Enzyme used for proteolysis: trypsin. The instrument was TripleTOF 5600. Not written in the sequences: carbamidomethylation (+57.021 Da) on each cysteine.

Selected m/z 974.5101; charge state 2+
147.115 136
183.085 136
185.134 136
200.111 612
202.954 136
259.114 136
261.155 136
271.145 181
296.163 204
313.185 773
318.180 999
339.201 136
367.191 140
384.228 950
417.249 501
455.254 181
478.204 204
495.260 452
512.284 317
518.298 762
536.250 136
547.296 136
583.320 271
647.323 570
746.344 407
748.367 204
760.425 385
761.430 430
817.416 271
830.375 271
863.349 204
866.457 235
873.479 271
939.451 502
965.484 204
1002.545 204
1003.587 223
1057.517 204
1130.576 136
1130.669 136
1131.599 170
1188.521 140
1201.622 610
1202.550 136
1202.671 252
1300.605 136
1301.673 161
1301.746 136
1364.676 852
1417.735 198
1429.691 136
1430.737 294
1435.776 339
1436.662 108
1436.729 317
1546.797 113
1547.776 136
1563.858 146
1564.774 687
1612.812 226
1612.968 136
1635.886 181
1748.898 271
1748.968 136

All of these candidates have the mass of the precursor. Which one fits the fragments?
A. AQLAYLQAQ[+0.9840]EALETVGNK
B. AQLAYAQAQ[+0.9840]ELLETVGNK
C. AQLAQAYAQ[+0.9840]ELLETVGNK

C: AQLAQAYAQ[+0.9840]ELLETVGNK. How many b and y ions does each candidate match? 14 for A, 17 for B and 19 for C.

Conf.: 90%
Peaks accounted for: y(1) 147.115; y(2) 261.155; y(3) 318.180; y(4) 417.249; y(5) 518.298; y(6) 647.323; y(7) 760.425; y(9) 1002.545; y(10) 1131.599; y(13) 1436.729; y(14) 1564.774; y(16) 1748.898; b(3) 313.185; b(4) 384.228; b(5) 512.284; b(6) 583.320; b(8) 817.416; b(12) 1301.673; b(13) 1430.737; y(14)-18 1546.797; y(14)-17 1547.776; y(16)-17(2+) 866.457; b(3)-17 296.163; b(4)-17 367.191; b(5)-17 495.260; b(15)-18 1612.812; precursor-18(2+) 965.484